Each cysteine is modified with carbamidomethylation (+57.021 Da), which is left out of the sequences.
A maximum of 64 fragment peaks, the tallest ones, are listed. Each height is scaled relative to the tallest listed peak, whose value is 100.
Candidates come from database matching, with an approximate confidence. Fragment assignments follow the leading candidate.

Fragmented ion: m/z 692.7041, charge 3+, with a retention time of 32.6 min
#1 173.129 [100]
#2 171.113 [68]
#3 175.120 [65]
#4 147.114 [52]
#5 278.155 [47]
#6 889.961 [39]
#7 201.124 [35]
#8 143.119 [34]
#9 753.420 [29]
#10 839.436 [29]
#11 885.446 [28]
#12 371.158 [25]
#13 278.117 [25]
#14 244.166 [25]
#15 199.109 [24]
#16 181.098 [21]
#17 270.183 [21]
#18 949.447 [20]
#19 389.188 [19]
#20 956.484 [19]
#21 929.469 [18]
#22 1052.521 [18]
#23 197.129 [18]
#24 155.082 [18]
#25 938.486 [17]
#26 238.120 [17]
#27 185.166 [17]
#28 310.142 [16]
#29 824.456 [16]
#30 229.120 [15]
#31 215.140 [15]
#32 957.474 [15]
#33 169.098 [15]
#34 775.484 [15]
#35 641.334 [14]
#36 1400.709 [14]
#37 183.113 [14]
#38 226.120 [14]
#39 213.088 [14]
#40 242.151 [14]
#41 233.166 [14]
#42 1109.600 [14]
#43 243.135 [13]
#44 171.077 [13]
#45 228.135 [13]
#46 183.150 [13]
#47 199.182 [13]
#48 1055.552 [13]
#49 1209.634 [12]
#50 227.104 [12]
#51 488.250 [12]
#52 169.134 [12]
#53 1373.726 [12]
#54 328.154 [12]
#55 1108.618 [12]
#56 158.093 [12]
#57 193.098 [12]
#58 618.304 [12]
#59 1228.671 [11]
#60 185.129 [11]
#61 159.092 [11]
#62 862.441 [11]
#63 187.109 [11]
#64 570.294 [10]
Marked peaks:
147.114	y1
278.155	y2
1052.521	y10
753.420	y14^2
839.436	y16^2
889.961	y17^2
938.486	y18^2
201.124	b2
389.188	y3-H2O
183.113	b2-H2O
956.484	b19-H2O^2
173.129	a2
270.183	a3
228.135	VAG internal
371.158	PTGD internal
Assignment: TVPTGDLALRPGTVAGYEMK 90%
PTMs: none
Theoretical neutral mass: 2075.0721 Da
Bond coverage: 7 of 19
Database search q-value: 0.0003
Protein: Periaxin (A0A286XX21)
Residues: 99-118
Order not fixed by the main ion series: T1-V2, G5-D6, L7-R10, P11-E18

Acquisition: The study covers Rattus norvegicus and Cavia porcellus. Sample conditions: run type: fraction series; material: cochlea (whole tissue); health: healthy; extract: SDS-PAGE in-gel trypsin digest; fraction: gel slice 2. Peptides were generated by digestion with trypsin. How were the spectra acquired? On Q Exactive, using HCD.